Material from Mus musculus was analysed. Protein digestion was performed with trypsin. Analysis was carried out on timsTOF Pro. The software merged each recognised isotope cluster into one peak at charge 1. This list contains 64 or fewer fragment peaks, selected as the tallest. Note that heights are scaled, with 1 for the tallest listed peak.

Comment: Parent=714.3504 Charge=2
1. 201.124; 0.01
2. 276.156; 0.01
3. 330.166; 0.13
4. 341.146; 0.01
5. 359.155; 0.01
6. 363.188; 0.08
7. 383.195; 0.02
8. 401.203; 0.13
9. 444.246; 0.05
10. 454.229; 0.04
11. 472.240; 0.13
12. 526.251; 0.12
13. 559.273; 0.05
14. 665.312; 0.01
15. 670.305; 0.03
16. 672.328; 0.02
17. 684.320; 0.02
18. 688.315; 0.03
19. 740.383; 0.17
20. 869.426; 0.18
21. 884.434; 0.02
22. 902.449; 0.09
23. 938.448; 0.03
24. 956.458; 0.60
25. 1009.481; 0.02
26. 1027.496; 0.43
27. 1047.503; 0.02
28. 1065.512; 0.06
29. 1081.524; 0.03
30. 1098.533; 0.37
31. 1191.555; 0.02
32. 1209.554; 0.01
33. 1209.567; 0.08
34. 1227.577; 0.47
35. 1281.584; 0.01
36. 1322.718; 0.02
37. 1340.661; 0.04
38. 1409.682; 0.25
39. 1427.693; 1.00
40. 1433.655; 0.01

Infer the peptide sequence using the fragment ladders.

Charge 2+ and m/z 714.3504 put the neutral mass of the precursor at 1426.686 Da.

Stepping through the y ions from the C-terminus, beginning from water plus a proton (19.018):
y2 276.156: +257.138 = possibly E + K, or R + T (order not shown)
y3 363.188: +87.032 = S
y4 526.251: +163.063 = Y
y ion 740.383: +214.132 = possibly L/I + T (order not shown)
y ion 869.426: +129.043 = E
y ion 956.458: +87.032 = S
y ion 1027.496: +71.038 = A
y ion 1098.533: +71.037 = A
y ion 1227.577: +129.044 = E
y ion 1340.661: +113.084 = L/I
Final y -> MH+: 87.03 = S

We read the b series from the N-terminus, starting from a proton (1.007):
b2 201.124: +200.117 = possibly L/I + S, or T + V (order not shown)
b3 330.166: +129.042 = E
b4 401.203: +71.037 = A
b5 472.240: +71.037 = A
b6 559.273: +87.033 = S
b7 688.315: +129.042 = E
b ion 902.449: +214.134 = possibly L/I + T (order not shown)
b ion 1065.512: +163.063 = Y
b ion 1281.584: +216.072 = possibly D + T, or E + S (order not shown)
Gap from the last b ion to MH+ - H2O: 128.10 = K

Across the two ladders, b 1281.584 to the complement of y 276.156: 129.04 = E

Putting the steps together: SLEAASE[214.134 Da]YSEK. This is not a full sequence. I and L are not distinguished.

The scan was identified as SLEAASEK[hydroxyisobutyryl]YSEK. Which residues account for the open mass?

Gap 214.134 -> K[hydroxyisobutyryl] (214.132)
Its calculated mass is 1426.683 Da, and the precursor gives 1426.686.

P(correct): 90%
Fragment ions:
201.12 → b2
276.16 → y2
330.17 → b3
359.16 → internal EAAS
363.19 → y3
383.20 → b4-H2O
401.20 → b4
444.25 → a5
454.23 → b5-H2O
472.24 → b5
526.25 → y4
559.27 → b6
670.31 → b7-H2O
688.32 → b7
740.38 → y5
869.43 → y6
884.43 → b8-H2O
902.45 → b8
938.45 → y7-H2O
956.46 → y7
1009.48 → y8-H2O
1027.50 → y8
1047.50 → b9-H2O
1065.51 → b9
1098.53 → y9
1209.57 → y10-H2O
1227.58 → y10
1281.58 → b11
1340.66 → y11
1427.69 → p